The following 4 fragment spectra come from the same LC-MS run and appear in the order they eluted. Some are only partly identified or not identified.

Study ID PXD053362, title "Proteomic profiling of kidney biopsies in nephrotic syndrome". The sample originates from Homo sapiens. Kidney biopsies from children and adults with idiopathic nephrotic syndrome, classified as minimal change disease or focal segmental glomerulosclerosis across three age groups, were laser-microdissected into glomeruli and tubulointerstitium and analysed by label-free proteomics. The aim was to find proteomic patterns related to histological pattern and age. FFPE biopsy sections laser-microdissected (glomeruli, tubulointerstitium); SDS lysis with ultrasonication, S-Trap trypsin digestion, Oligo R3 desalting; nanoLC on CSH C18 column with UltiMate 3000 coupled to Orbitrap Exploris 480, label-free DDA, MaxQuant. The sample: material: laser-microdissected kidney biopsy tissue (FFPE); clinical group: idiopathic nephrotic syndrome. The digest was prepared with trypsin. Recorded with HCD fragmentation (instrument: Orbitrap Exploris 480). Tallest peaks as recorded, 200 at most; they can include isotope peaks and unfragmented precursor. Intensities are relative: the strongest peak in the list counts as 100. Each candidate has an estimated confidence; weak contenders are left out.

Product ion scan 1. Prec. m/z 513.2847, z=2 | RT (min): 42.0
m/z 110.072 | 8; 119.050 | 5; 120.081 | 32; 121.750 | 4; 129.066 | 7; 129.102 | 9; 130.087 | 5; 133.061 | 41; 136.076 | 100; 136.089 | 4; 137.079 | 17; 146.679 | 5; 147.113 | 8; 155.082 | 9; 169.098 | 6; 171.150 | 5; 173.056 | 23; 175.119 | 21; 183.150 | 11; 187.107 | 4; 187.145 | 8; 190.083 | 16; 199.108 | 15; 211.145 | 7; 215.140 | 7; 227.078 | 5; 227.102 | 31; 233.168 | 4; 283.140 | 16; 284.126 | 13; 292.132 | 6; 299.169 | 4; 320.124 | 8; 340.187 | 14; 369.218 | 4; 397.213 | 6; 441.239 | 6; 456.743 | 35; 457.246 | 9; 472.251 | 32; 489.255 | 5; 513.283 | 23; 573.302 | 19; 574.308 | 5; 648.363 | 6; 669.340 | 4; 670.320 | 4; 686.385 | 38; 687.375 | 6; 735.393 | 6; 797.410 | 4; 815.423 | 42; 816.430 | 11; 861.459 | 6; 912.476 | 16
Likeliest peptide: LPELTPAER
Confidence in the match: very high
Modifications: none
Source protein: Galactose-1-phosphate uridylyltransferase (GALT, P07902)
Measured neutral mass: 1024.555 Da
Fragment ions:
- y1, 175.119
- y4, 472.251
- y5, 573.302
- y6, 686.385
- y7, 815.423
- y8, 912.476
- y8²⁺, 456.743
- b2, 211.145
- b3, 340.187
- y7-H2O, 797.410
- a2, 183.150
- precursor²⁺, 513.283
- y8²⁺+i, 457.246
- y5+i, 574.308
- y7+i, 816.430

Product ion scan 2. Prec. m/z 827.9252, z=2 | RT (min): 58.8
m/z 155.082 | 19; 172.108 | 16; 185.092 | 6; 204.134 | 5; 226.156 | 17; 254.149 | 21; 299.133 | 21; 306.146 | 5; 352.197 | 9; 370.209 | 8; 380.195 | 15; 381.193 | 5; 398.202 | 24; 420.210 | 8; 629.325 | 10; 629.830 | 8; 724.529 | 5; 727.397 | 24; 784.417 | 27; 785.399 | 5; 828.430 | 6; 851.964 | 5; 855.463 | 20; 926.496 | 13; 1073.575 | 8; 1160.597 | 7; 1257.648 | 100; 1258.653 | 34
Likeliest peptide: GSPGVPSFAAGPPISEGK
Confidence in the match: very high
Modifications: none
Source protein: Corneodesmosin (CDSN, Q15517)
Measured neutral mass: 1653.836 Da
Fragment ions:
- y2, 204.134
- y4, 420.210
- y7, 727.397
- y8, 784.417
- y9, 855.463
- y10, 926.496
- y11, 1073.575
- y12, 1160.597
- y13, 1257.648
- y13²⁺, 629.325
- b4, 299.133
- b5, 398.202
- b5-H2O, 380.195
- a5, 370.209
- PG internal, 155.082
- SP internal, 185.092
- PGV internal, 254.149
- SFA internal, 306.146
- y13²⁺+i, 629.830
- y13+i, 1258.653

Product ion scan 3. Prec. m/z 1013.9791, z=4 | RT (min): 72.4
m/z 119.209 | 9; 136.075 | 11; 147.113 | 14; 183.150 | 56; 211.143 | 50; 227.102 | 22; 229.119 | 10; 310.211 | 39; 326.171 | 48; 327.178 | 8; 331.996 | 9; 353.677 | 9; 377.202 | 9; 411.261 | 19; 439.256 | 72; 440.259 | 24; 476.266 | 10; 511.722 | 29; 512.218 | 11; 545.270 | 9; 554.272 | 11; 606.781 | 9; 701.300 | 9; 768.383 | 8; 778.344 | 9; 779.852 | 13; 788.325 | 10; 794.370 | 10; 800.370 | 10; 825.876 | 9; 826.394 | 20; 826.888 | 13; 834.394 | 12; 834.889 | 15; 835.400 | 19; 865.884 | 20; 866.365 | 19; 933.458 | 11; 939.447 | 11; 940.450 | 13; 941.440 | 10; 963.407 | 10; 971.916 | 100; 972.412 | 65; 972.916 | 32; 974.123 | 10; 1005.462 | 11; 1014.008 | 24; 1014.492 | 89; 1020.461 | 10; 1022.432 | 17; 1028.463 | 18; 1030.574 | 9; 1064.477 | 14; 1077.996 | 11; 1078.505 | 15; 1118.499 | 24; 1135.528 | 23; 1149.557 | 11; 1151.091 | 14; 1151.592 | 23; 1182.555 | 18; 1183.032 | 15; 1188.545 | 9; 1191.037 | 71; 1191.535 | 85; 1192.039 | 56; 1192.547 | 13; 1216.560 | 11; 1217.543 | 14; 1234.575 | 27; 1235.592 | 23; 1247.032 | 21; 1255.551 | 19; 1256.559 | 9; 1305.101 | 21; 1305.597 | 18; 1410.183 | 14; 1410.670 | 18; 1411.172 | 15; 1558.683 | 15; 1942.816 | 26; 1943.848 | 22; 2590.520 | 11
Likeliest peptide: YASIC[Carbamidomethyl]QQNGLVPIVEPEVIPDGDHDLEHC[Carbamidomethyl]QYVTEK
Confidence in the match: high
Modifications: carbamidomethylation on C5 and carbamidomethylation on C29
Source protein: Fructose-bisphosphate aldolase B (ALDOB, P05062)
Measured neutral mass: 4051.887 Da
Fragment ions:
- y1, 147.113
- y3, 377.202
- y4, 476.266
- y8, 1064.477
- y12, 1558.683
- y12²⁺, 779.852
- y14²⁺, 865.884
- y16, 1942.816
- y16²⁺, 971.916
- y17²⁺, 1028.463
- y18²⁺, 1077.996
- y20²⁺, 1191.037
- y20³⁺, 794.370
- y21²⁺, 1255.551
- y22²⁺, 1305.101
- y24²⁺, 1410.183
- y24³⁺, 940.450
- b9, 1022.432
- b10, 1135.528
- b11, 1234.575
- y16-NH3²⁺, 963.407
- y21-NH3²⁺, 1247.032
- b10-NH3, 1118.499
- b11-H2O, 1216.560
- b11-NH3, 1217.543
- PI-CO internal, 183.150
- PI internal, 211.143
- EP internal, 227.102
- VE internal, 229.119
- LVP internal, 310.211
- VEP internal, 326.171
- PIVE internal, 439.256
- imm. Y, 136.075
- PIVE internal+i, 440.259
- y16²⁺+i, 972.412
- y16²⁺+2i, 972.916
- y18²⁺+i, 1078.505
- y20²⁺+i, 1191.535
- y20²⁺+2i, 1192.039
- y20²⁺+3i, 1192.547
- y22²⁺+i, 1305.597

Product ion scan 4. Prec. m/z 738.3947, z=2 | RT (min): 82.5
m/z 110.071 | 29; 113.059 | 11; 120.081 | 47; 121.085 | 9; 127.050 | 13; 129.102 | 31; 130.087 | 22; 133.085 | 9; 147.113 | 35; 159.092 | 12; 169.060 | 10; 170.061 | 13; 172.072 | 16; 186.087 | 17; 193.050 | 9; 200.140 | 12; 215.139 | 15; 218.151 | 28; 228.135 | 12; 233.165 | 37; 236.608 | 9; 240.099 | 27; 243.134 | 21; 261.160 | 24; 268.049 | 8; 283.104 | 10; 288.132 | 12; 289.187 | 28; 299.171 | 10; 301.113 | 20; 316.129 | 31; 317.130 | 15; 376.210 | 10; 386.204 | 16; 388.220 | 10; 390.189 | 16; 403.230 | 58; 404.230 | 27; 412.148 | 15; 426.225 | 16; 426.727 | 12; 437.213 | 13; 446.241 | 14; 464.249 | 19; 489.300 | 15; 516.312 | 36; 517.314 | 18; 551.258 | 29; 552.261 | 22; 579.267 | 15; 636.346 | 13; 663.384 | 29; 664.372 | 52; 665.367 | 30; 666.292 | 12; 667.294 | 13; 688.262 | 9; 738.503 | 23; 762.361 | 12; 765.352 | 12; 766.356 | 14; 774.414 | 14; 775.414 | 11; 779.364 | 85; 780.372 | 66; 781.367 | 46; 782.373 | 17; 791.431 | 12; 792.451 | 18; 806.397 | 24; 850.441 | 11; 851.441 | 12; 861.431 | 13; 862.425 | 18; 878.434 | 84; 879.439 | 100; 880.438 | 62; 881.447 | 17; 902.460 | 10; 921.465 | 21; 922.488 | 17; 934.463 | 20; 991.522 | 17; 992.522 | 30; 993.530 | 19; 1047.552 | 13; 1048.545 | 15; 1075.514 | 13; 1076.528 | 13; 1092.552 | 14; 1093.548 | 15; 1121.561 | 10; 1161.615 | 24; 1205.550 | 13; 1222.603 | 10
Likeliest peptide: KADAIFQEGIQQK
Confidence in the match: low
Measured neutral mass: 1474.775 Da
Fragment ions:
- y1, 147.113
- y3, 403.230
- y4, 516.312
- y10, 1161.615
- b2, 200.140
- b4, 386.204
- b7, 774.414
- y1-H2O, 129.102
- y1-NH3, 130.087
- imm. F, 120.081
- imm. F+i, 121.085
- y3+i, 404.230
- y4+i, 517.314
- b7+i, 775.414
Looks chimeric with: LGEHNIDVLEGNEQFINAAK, charge 3, m/z 737.71; its peaks: y2 218.151, y3 289.187, b4 437.213, b5 551.258, y6 663.384, b7 779.364, b8 878.434, b9 991.522